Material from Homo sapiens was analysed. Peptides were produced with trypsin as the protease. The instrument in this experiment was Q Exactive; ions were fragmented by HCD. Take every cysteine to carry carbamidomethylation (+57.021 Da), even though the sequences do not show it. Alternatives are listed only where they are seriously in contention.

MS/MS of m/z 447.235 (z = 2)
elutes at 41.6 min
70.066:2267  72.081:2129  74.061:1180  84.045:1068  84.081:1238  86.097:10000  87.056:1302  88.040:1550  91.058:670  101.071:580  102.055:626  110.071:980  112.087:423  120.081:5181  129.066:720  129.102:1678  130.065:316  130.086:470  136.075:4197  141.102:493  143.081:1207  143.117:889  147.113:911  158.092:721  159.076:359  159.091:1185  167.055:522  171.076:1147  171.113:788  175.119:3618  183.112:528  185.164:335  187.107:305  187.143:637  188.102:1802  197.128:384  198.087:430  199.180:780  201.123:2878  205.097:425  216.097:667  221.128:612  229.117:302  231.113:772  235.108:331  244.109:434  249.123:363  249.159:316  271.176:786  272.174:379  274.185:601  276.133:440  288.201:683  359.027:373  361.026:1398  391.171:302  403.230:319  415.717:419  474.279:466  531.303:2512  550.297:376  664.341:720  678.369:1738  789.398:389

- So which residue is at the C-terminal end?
  R (arginine).

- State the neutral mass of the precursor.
  892.455 Da. Working: subtract the proton mass 1.00728 from the m/z, then multiply by 2.

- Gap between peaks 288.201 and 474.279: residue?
  The spacing comes out at 186.078. That corresponds to tryptophan (W), residue mass 186.079.

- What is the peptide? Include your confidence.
  NTFGWIR
Probability: 0.99
Runners-up: none found

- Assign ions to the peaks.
  T immonium (74.061); L/I immonium (86.097); a1 (87.056); R-NH3 immonium (112.087); F immonium (120.081); y1-NH3 (158.092); W immonium (159.091); y1 (175.119); a2 (188.102); b2-H2O (198.087); internal-FG (205.097); b2 (216.097); internal-TF-CO (221.128); internal-TF-H2O (231.113); internal-GW (244.109); internal-TF (249.123); y2-NH3 (271.176); y2 (288.201); y3 (474.279); y4 (531.303); y5 (678.369)

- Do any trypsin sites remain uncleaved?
  There are none.

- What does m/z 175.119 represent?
  m/z 175.119 is due to y1, that is, the last residue (R), charge 1+.

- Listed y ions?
  y1, y2, y3, y4 and y5.